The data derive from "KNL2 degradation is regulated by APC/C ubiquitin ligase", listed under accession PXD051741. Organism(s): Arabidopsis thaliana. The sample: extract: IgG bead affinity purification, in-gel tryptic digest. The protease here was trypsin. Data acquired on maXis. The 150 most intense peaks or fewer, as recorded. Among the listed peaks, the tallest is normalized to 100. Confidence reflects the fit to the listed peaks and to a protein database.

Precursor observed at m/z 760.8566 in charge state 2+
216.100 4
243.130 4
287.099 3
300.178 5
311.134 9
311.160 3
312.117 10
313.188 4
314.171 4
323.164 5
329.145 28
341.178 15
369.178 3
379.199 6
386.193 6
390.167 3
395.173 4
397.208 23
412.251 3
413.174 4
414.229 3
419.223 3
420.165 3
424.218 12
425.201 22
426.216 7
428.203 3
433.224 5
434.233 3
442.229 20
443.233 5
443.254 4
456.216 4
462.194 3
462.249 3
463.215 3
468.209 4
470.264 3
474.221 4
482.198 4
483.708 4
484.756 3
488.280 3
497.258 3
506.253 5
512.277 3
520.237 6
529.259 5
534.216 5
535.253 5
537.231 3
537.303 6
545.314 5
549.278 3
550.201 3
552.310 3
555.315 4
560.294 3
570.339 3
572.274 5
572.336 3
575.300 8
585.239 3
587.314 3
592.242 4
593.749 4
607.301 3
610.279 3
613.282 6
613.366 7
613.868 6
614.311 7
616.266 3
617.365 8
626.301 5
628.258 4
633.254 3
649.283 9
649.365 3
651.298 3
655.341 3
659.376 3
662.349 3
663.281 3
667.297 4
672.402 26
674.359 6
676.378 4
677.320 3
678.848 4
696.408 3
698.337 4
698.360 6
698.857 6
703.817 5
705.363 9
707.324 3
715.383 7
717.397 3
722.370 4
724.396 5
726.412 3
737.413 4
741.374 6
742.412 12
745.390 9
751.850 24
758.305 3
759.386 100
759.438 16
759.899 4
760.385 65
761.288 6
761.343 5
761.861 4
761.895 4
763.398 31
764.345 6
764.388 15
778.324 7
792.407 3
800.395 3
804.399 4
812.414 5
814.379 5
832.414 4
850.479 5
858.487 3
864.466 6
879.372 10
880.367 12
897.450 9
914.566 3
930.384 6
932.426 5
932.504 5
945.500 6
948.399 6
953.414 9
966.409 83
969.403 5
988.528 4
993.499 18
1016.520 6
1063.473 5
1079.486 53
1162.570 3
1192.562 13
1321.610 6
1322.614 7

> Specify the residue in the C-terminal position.
Arginine, i.e. R.

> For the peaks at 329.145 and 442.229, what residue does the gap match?
For a gap of 113.084, the match is leucine or isoleucine (L/I), with residue mass 113.084.

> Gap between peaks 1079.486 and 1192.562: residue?
The residue matching the gap of 113.076 is leucine or isoleucine (L/I), residue mass 113.084.

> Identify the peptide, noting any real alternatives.
QAEIISTEEEESR
Match probability: 99%

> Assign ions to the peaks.
311.134 = b_3-H2O, 312.117 = b_3-NH3, 314.171 = internal AEI, 329.145 = b_3, 424.218 = b_4-H2O, 425.201 = b_4-NH3, 442.229 = b_4, 443.233 = b_4 isotope, 443.254 = internal EIIS, 483.708 = y_8++, 520.237 = y_4, 537.303 = b_5-H2O, 555.315 = b_5, 649.283 = y_5, 751.850 = p-H2O++, 778.324 = y_6, 879.372 = y_7, 948.399 = y_8-H2O, 966.409 = y_8, 1079.486 = y_9, 1192.562 = y_10, 1321.610 = y_11, 1322.614 = y_11 isotope